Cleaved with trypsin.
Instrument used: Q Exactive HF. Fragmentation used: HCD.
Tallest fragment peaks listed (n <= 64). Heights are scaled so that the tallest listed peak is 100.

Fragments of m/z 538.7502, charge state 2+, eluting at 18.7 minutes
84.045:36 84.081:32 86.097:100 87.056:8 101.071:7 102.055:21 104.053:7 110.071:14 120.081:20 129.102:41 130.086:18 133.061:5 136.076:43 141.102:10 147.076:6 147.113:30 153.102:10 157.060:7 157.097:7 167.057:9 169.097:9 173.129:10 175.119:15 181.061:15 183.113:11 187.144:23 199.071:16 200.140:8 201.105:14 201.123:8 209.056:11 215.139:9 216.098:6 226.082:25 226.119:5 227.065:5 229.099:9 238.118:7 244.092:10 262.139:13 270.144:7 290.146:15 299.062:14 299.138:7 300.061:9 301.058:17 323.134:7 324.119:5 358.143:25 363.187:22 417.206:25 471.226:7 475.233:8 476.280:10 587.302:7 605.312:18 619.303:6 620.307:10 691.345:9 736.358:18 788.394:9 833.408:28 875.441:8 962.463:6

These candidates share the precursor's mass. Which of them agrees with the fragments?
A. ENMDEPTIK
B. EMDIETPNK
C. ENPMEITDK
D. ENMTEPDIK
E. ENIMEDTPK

Candidate C, ENPMEITDK. Count the b and y ions that match: 4 for A, 1 for B, 8 for C, 4 for D and 4 for E.

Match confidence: almost certain
Fragment annotation: y1 +K (147.113), y2 +D (262.139), y3 +T (363.187), y5 +EI (605.312), y6 +M (736.358), y7 +P (833.408), y7²⁺ (417.206), b2 +EN (244.092), y1-H2O (129.102), y1-NH3 (130.086), y5-H2O (587.302), b2-H2O (226.082), b2-NH3 (227.065), b3-H2O (323.134), b3-NH3 (324.119), a1 (102.055), a2 (216.098), int PME (358.143), int PMEI (471.226), Imm-E-H2O (84.045), Imm-K-NH3 (84.081), Imm-L/I (86.097), Imm-N (87.056), Imm-M (104.053)